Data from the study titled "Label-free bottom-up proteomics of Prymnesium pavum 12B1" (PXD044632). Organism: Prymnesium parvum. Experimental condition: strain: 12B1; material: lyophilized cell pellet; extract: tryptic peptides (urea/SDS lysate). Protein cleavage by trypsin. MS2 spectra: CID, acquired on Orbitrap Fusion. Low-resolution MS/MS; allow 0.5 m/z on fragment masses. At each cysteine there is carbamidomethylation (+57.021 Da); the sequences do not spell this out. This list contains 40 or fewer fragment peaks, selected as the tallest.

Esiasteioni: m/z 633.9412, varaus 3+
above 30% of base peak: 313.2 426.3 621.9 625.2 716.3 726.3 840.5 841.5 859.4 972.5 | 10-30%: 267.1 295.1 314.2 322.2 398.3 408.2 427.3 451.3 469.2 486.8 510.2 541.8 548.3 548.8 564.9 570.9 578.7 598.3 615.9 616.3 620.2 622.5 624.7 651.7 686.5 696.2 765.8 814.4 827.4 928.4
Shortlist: {"GNPTVECDVTTTDGMFR": "99%"}
Modified residues: only the fixed ones | Formula: C77H122N22O30S2 | Calculated monoisotopic mass: 1898.8139 Da | Precursor mass error: -6.4 ppm | Intensity explained: 42% | Backbone bonds with an ion: 9 of 16 | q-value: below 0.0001 | Protein match: phosphopyruvate hydratase (AB1Y20_011702, A0AB34IJ96) | Residues: 16-32 | Observed mass: 1898.802 Da
Fragment assignments: 313.2 = y5(2+), 322.2 = y2, 451.3 = b5-18, 469.2 = b5, 486.8 = b9(2+), 510.2 = y4, 578.7 = b11-18(2+), 598.3 = b6, 625.2 = y5, 651.7 = y11(2+), 716.3 = y12(2+), 726.3 = y6, 765.8 = y13(2+), 827.4 = y7, 928.4 = y8, 972.5 = b9